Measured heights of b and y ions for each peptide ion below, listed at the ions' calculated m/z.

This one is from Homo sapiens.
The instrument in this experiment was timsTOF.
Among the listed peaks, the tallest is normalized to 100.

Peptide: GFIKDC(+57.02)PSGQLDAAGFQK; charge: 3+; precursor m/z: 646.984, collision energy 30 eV
275.171	25	y(2)
318.181	29	b(3)
361.171	48	b(6)^2+
422.240	42	y(3)
425.227	35	y(8)^2+
453.213	46	b(8)^2+
479.261	58	y(4)
489.256	69	y(9)^2+
545.753	64	b(10)^2+
550.298	34	y(5)
561.303	25	b(5)
602.295	35	b(11)^2+
609.809	48	y(12)^2+
621.336	28	y(6)
721.334	38	b(6)
736.362	100	y(7)
759.356	17	b(15)^2+
811.386	58	y(15)^2+
849.446	73	y(8)
867.928	25	y(16)^2+
905.419	28	b(8)
962.440	34	b(9)
977.505	26	y(9)
1034.526	23	y(10)
1090.499	21	b(10)
1121.559	29	y(11)

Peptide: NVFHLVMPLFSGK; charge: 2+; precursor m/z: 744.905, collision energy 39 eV
438.235	95	y(4)
498.246	100	b(4)
611.330	63	b(5)
648.372	45	y(6)
710.398	85	b(6)
779.412	99	y(7)
841.439	45	b(7)
878.480	41	y(8)
991.565	17	y(9)
1128.623	41	y(10)
1285.676	21	b(11)

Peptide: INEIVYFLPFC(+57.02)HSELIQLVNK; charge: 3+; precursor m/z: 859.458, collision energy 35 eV
261.156	59	y(2)
357.177	54	b(3)
360.224	65	y(3)
470.261	62	b(4)
473.308	63	y(4)
569.329	95	b(5)
601.367	33	y(5)
732.393	58	b(6)
792.914	88	y(13)^2+
827.535	23	y(7)
849.456	87	y(14)^2+
875.419	37	b(14)^2+
879.461	9	b(7)
922.990	70	y(15)^2+
1004.522	100	y(16)^2+
1054.056	37	y(17)^2+
1110.598	55	y(18)^2+
1175.119	64	y(19)^2+
1232.141	33	y(20)^2+

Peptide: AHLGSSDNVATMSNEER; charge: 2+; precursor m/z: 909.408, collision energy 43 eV
322.187	74	b(3)
466.241	59	b(5)
547.247	49	y(4)
553.273	93	b(6)
634.279	52	y(5)
668.300	91	b(7)
765.320	61	y(6)
782.343	76	b(8)
881.411	70	b(9)
937.404	38	y(8)
1053.496	51	b(11)
1150.516	24	y(10)
1271.568	10	b(13)
1352.575	95	y(12)
1439.607	100	y(13)
1609.712	13	y(15)